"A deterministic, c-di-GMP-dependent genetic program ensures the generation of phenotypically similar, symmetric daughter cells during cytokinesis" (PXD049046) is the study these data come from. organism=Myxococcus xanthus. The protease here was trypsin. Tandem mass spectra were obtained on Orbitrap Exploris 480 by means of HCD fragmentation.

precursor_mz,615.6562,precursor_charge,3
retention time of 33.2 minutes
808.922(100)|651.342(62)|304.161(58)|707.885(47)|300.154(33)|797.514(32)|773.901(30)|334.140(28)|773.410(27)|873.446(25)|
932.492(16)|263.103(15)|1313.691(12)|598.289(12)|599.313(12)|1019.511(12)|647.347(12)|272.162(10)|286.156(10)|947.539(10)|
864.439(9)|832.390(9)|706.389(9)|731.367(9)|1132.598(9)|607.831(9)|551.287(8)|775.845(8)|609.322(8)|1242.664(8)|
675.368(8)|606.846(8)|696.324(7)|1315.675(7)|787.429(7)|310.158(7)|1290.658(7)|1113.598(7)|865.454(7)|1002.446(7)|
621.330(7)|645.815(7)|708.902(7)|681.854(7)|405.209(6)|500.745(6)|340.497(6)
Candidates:
  VEAMLSLIGLADRGDER, 99%
PTMs: none
Theoretical neutral mass: 1843.9462 Da
Precursor mass error: +0.3 ppm
Backbone bonds with an ion: 8 of 16
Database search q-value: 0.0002
Source protein: ABC transporter ATP-binding protein (HNV28_35485, A0A7Y4IQP2)
Protein positions: 126-142
Taxon: Myxococcus xanthus
Measured neutral mass: 1843.947 Da
Ions assigned: {"y2 +ER": 304.161, "y10 2+": 551.287, "y11 2+ +L": 607.831, "y12 2+ +S": 651.342, "y13 2+ +L": 707.885, "y14 2+ +M": 773.410, "y15 2+ +A": 808.922, "y16 2+ +E": 873.446, "b3 +VEA": 300.154, "y11-NH3 2+": 599.313, "y16-H2O 2+": 864.439, "a3": 272.162}